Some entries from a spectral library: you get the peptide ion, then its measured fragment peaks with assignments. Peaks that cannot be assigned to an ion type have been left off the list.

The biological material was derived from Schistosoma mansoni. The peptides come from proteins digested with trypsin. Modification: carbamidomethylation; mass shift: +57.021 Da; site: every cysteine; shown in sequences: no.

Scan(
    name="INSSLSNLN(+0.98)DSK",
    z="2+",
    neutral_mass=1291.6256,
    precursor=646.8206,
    msms=[
    (129.102,100,"y1-H2O"),
    (130.086,41,"y1-NH3"),
    (147.113,96,"y1"),
    (211.108,30,"b2-NH3"),
    (228.134,61,"b2"),
    (234.144,54,"y2"),
    (464.197,34,"y4"),
    (577.285,31,"y5"),
    (778.355,67,"y7"),
    (1065.503,33,"y10")
]
)
Probability: 0.95

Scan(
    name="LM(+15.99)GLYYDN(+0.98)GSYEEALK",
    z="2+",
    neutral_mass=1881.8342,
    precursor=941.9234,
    msms=[
    (130.086,22,"y1-NH3"),
    (136.076,95,"immonium Y"),
    (147.113,37,"y1"),
    (197.128,76,"b2-CH4SO"),
    (254.149,26,"b3-CH4SO"),
    (261.126,43,"b2"),
    (318.148,100,"b3"),
    (460.275,17,"y4"),
    (589.315,24,"y5"),
    (896.441,24,"y8"),
    (1126.495,33,"y10"),
    (1289.555,29,"y11"),
    (1452.624,30,"y12")
]
)
Probability: 0.95

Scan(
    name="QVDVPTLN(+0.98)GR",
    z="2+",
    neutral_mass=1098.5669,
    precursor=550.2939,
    msms=[
    (84.045,11,"immonium Q-NH3"),
    (86.097,100,"immonium L/I"),
    (175.119,20,"y1"),
    (200.139,20,"a2"),
    (211.108,11,"b2-NH3"),
    (232.140,60,"y2"),
    (325.150,21,"b3-H2O"),
    (326.131,9,"b3-NH3"),
    (343.161,7,"b3"),
    (347.166,18,"y3"),
    (424.218,6,"b4-H2O"),
    (561.299,6,"y5"),
    (658.351,53,"y6"),
    (757.426,6,"y7"),
    (872.446,12,"y8")
]
)
Probability: 0.99